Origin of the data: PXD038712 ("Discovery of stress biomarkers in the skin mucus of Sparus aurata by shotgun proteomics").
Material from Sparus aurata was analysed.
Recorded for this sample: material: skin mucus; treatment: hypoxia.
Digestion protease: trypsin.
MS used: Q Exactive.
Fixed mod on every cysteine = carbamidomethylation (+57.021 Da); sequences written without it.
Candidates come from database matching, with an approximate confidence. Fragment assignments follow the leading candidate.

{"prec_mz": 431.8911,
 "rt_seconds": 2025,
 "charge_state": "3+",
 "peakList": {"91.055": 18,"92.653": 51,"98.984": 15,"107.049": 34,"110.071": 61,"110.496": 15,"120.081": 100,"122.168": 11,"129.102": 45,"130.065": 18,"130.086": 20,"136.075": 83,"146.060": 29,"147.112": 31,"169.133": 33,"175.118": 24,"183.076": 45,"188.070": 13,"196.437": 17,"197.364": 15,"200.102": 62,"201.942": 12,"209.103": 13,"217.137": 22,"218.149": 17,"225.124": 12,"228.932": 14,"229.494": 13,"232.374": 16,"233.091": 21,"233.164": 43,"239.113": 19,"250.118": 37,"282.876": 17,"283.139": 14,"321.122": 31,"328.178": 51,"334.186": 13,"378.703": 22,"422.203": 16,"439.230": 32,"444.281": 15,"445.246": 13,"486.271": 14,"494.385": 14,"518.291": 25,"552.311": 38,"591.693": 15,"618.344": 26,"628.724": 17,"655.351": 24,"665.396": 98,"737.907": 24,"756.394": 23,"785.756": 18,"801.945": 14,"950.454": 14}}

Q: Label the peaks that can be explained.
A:
m/z 147.112: y1
m/z 218.149: y2
m/z 518.291: y5
m/z 655.351: y6
m/z 328.178: y6^2
m/z 756.394: y7
m/z 378.703: y7^2
m/z 129.102: y1-18
m/z 130.086: y1-17
m/z 250.118: a2
m/z 110.071: Imm-H
m/z 120.081: Imm-F
m/z 136.075: Imm-Y

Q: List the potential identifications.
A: NYFLTHAQTAK (prob. 99%)